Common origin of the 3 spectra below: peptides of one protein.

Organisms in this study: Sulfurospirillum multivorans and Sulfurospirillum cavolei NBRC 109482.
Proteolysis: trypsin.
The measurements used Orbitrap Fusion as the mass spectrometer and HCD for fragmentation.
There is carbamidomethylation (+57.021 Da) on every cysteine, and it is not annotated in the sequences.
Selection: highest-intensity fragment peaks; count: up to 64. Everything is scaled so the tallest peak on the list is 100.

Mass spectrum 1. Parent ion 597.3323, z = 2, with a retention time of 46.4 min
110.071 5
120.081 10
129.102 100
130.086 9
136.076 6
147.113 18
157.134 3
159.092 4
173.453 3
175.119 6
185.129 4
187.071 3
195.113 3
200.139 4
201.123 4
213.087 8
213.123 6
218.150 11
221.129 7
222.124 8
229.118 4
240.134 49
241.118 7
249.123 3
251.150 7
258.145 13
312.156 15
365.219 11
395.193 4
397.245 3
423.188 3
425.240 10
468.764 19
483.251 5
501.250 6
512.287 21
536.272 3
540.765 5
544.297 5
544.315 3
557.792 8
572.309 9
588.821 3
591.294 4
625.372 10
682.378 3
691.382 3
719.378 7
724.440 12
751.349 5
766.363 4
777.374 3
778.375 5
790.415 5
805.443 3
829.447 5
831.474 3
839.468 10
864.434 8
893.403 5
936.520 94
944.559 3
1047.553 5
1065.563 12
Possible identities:
1. KEPDVIFFAK (confidence 99%)
Peak labels:
y1+ +K: 147.113
y2+ +A: 218.150
y3+ +F: 365.219
y4+ +F: 512.287
y5+ +I: 625.372
y6+ +V: 724.440
y7+ +D: 839.468
y8+ +P: 936.520
y8++: 468.764
y9+ +E: 1065.563
b2+ +KE: 258.145
b6+: 682.378
b7+ +F: 829.447
b9+ +FA: 1047.553
y1-H2O+: 129.102
y1-NH3+: 130.086
y2-H2O+: 200.139
y2-NH3+: 201.123
b2-H2O+: 240.134
b2-NH3+: 241.118
prec-NH3++: 588.821
int. PD: 213.087
int. PDV: 312.156
int. PDVI: 425.240
int. PDVIF: 572.309
int. PDVIFF: 719.378
immonium F: 120.081

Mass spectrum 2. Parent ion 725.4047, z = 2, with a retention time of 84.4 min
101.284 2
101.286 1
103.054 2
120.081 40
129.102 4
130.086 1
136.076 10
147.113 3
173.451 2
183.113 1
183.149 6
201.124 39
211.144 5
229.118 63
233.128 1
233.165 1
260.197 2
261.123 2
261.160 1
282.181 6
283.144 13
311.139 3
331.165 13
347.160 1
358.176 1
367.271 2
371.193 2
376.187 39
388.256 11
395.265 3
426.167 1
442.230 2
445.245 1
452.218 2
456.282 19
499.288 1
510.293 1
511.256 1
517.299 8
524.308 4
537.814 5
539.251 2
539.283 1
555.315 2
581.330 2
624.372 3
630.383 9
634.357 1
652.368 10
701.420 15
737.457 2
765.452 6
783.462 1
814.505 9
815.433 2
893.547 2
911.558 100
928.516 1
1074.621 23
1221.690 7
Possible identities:
1. DLFYPLALEGALK (confidence 99%)
Peak labels:
y1+ +K: 147.113
y2+ +L: 260.197
y4+ +GA: 388.256
y5+ +E: 517.299
y6+ +L: 630.383
y7+ +A: 701.420
y8+ +L: 814.505
y9+ +P: 911.558
y9++: 456.282
y10+ +Y: 1074.621
y10++: 537.814
y11+ +F: 1221.690
b2+ +DL: 229.118
b3+ +F: 376.187
b4+ +Y: 539.251
y1-H2O+: 129.102
y1-NH3+: 130.086
y5-H2O+: 499.288
y9-H2O+: 893.547
b3-H2O+: 358.176
a2+: 201.124
a4+: 511.256
int. PL-CO: 183.149
int. PL: 211.144
int. YP-CO: 233.128
int. LF-CO: 233.165
int. YP: 261.123
int. LF: 261.160
int. PLA: 282.181
int. FY-CO: 283.144
int. FY: 311.139
int. ALEG: 371.193
int. PLAL: 395.265
int. YPLA: 445.245
int. PLALE: 524.308
int. PLALEG: 581.330
immonium F: 120.081
immonium Y: 136.076

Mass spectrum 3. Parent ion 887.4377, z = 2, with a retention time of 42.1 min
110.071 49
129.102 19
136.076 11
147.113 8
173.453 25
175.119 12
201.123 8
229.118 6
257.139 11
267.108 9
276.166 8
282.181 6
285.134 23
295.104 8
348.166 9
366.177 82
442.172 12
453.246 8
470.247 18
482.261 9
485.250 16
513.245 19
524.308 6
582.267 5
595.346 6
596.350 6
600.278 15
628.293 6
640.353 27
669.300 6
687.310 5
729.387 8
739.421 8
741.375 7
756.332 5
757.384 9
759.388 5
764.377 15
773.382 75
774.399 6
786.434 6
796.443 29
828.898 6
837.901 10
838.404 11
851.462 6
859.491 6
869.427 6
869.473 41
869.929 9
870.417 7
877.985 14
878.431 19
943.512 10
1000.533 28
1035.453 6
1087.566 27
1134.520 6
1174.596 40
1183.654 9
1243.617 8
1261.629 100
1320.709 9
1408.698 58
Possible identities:
1. VEHFSSSGFGVGIGHTR (confidence 99%)
Peak labels:
y1+ +R: 175.119
y2+ +T: 276.166
y4+ +GH: 470.247
y6+ +GI: 640.353
y7+ +V: 739.421
y8+ +G: 796.443
y9+ +F: 943.512
y10+ +G: 1000.533
y11+ +S: 1087.566
y12+ +S: 1174.596
y13+ +S: 1261.629
y14+ +F: 1408.698
y15++ +H: 773.382
y16++ +E: 837.901
b2+ +VE: 229.118
b3+ +H: 366.177
b4+ +F: 513.245
b5+ +S: 600.278
b6+ +S: 687.310
b10+: 1035.453
b11+ +V: 1134.520
y13-H2O+: 1243.617
y15-H2O++: 764.377
y16-H2O++: 828.898
b3-H2O+: 348.166
b5-H2O+: 582.267
b6-H2O+: 669.300
b7-H2O+: 756.332
a2+: 201.123
a4+: 485.250
prec-H2O++: 878.431
int. HF-CO: 257.139
int. EH: 267.108
int. HF: 285.134
immonium H: 110.071
y16++ 13C: 838.404

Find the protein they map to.
Glutamine--fructose-6-phosphate aminotransferase [isomerizing] (glmS, A0AA86AN94, Sulfurospirillum multivorans).

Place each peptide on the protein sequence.
VEHFSSSGFGVGIGHTR (58-74), KEPDVIFFAK (165-174), DLFYPLALEGALK (471-483).

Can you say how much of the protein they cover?
The peptides include 40 of the 603 residues of the protein (7%).